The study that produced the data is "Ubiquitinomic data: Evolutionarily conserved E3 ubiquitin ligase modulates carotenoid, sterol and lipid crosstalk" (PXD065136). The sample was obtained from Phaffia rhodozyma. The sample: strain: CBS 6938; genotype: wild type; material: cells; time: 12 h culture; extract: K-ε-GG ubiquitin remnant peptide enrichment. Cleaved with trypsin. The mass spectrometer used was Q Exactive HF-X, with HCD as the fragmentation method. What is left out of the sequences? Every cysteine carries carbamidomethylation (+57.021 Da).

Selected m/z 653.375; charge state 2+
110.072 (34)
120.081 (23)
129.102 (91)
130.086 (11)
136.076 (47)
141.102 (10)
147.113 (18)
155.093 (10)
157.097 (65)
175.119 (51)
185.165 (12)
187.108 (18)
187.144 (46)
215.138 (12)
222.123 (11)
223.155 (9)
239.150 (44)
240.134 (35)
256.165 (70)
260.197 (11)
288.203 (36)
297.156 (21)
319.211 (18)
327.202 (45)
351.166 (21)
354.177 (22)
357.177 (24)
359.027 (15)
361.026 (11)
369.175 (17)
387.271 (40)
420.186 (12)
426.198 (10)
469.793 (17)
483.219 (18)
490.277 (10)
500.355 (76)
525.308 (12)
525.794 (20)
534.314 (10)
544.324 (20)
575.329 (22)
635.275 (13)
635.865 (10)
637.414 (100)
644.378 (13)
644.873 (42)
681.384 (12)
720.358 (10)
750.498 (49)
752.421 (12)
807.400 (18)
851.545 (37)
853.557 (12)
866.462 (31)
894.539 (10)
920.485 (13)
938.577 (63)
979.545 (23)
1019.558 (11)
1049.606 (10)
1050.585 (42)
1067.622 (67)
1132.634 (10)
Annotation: {"110.072": "imm H", "120.081": "imm F", "129.102": "a1", "130.086": "y1-NH3", "147.113": "y1", "157.097": "b1", "256.165": "b2", "260.197": "y2", "327.202": "b3", "490.277": "y8++", "525.794": "y9++", "544.324": "y4", "575.329": "y10++", "681.384": "y5", "752.421": "y6", "866.462": "y7", "979.545": "y8", "1050.585": "y9", "1132.634": "y10-NH3"}
Top hit: [+43.0058]-IVALNAHHFLK (prob. 85%); none of these (prob. 15%)
Formula: C61H96N18O14 | Intensity explained: 33% | Backbone bonds with an ion: 9 of 10 | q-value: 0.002 | Residues the ladder does not order: H8-F9